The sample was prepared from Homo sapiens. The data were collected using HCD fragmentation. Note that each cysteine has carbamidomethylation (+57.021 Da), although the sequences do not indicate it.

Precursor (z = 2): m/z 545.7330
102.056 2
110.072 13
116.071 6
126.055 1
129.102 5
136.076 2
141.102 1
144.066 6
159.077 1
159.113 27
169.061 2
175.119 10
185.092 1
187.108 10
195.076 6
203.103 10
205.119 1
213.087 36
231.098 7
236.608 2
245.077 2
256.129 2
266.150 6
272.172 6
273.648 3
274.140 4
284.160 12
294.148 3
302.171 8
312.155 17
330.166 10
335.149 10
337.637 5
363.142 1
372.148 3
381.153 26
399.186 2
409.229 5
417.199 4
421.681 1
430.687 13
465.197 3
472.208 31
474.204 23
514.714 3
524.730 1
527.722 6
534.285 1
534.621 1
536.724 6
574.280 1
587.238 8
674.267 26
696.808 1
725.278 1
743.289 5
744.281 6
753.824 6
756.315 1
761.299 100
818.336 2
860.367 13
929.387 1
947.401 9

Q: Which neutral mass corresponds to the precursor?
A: 1089.451 Da, from (m/z − 1.00728) × 2.

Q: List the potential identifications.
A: (ac)-TSVSSDHCR [0.99]

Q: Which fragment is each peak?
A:
immonium H 110.072
a(1) 116.071
b(1) 144.066
int(SV-CO) 159.113
y(1) 175.119
int(SV) 187.108
a(2) 203.103
b(2)-H2O 213.087
b(2) 231.098
int(SVS-H2O) 256.129
int(SVS) 274.140
a(3) 302.171
b(3)-H2O 312.155
b(3) 330.166
y(2) 335.149
y(5)^2 337.637
y(6)-H2O^2 372.148
y(6)^2 381.153
b(4)-H2O 399.186
b(4) 417.199
y(7)-H2O^2 421.681
y(7)^2 430.687
y(8)-H2O^2 465.197
y(3) 472.208
y(8)^2 474.204
p-H2O^2 536.724
y(4) 587.238
y(5) 674.267
y(6)-H2O 743.289
b(7) 756.315
y(6) 761.299
y(7) 860.367
y(8)-H2O 929.387
y(8) 947.401

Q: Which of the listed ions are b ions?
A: b1, b2, b3, b4 and b7.